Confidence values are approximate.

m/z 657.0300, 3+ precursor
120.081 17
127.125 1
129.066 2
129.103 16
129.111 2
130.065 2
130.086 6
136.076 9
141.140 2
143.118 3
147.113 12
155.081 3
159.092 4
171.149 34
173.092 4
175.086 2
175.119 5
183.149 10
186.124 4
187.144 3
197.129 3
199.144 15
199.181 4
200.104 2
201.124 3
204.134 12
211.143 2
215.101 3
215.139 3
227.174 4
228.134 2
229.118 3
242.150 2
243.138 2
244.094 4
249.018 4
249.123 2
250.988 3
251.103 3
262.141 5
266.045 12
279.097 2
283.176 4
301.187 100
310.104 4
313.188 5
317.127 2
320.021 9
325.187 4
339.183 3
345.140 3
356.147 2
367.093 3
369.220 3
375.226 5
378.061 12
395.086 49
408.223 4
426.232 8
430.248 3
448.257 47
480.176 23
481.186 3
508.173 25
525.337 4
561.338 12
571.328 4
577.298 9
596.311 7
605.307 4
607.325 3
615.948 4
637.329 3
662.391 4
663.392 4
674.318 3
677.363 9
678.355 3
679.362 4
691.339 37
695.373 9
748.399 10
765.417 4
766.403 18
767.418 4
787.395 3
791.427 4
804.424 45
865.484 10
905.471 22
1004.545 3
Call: VVPINTPTAAVDQTLFPGK at M+1
Estimated probability: 70%
Runners-up: VVPIN[Deamidated]TPTAAVDQTLFPGK (15%)
Source protein: tRNA (34-2'-O)-methyltransferase regulator WDR6 (WDR6, Q9NNW5)
Protein positions: 419-437
Observed mass: 1968.068 Da (M+1 peak)
Assigned peaks (first sequence):
120.081  F immonium
129.103  y1-H2O
130.086  y1-NH3
147.113  y1
171.149  a2
186.124  y2-H2O
199.144  b2
204.134  y2
242.150  int(AAV)
283.176  y3-H2O
301.187  y3
325.187  int(PIN)
345.140  int(DQT)
426.232  int(PINT)
430.248  y4-H2O
448.257  y4
561.338  y5
662.391  y6
663.392  y6 13C
905.471  y8
1004.545  y9

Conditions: The biological source of the sample is Homo sapiens. The peptides result from digestion with trypsin. Fragmented using HCD.